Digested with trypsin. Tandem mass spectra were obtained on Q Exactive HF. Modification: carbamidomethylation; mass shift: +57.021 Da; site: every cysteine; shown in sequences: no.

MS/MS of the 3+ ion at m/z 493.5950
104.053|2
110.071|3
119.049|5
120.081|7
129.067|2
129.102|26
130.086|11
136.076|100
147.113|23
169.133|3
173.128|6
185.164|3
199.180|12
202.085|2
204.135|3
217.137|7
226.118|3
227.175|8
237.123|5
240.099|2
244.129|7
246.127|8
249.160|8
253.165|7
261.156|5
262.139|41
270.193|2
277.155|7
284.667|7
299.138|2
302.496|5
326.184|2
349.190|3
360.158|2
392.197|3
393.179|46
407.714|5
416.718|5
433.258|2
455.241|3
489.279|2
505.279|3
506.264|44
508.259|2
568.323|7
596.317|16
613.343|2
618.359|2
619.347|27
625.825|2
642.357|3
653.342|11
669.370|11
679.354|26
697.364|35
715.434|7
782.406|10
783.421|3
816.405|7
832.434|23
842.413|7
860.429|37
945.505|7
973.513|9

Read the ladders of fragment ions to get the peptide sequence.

From precursor m/z 493.5950 and charge 3+, the neutral mass comes to 1477.763 Da.

Here is the y series, read from the C-terminus and starting from water plus a proton (19.018):
y1 147.113: +128.095 = K
y2 262.139: +115.026 = tentatively D
y3 393.179: +131.040 = M
y4 506.264: +113.085 = L/I
y5 619.347: +113.083 = L/I
y6 782.406: +163.059 = Y
Remainder from the last y ion to MH+: 696.36 = an unresolved gap

Reading from the N-terminal end, the b series starts at a proton (1.007):
b2 270.193: +269.186 = a gap consistent with L/I + R
b3 433.258: +163.065 = Y
b4 596.317: +163.059 = Y
b5 697.364: +101.047 = T
b6 860.429: +163.065 = Y
b7 973.513: +113.084 = L/I

These steps get as far as [269.186 Da]YYTYLLM[115.026 Da]K, leaving the gaps open. Each L may be isoleucine.

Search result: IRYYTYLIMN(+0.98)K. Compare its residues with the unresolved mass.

IR weighs 269.185, for the gap of 269.186.
N(+0.98) weighs 115.027, for the gap of 115.026.
Calculated mass 1477.764 Da; observed 1477.763 Da.

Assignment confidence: firm, 98%
Peak annotations: 104.05 imm. M; 129.10 y1-H2O; 130.09 y1-NH3; 136.08 imm. Y; 147.11 y1; 199.18 internal LI-CO; 227.18 internal LI; 244.13 y2-H2O; 249.16 internal YL-CO; 253.17 b2-NH3; 262.14 y2; 270.19 b2; 277.16 internal YL; 349.19 b5^2; 360.16 internal IMN(+0.98); 393.18 y3; 433.26 b3; 506.26 y4; 568.32 a4; 596.32 b4; 619.35 y5; 669.37 a5; 679.35 b5-H2O; 697.36 b5; 782.41 y6; 832.43 a6; 842.41 b6-H2O; 860.43 b6; 973.51 b7